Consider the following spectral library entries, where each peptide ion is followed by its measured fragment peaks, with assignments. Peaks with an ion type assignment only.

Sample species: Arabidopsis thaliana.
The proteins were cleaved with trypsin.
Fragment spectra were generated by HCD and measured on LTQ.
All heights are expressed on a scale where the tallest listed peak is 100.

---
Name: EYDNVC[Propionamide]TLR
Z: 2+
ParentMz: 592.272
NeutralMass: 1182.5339
mzs: [136.0751, 158.0919, 175.1182, 265.1171, 389.2507, 563.2947, 662.3687, 776.4089, 891.4328]
intensities: [100, 30, 65, 42, 26, 78, 28, 24, 43]
assignment: ["imm. Y", "y1-NH3", "y1", "a2", "y3", "y4", "y5", "y6", "y7"]
Match probability: 90%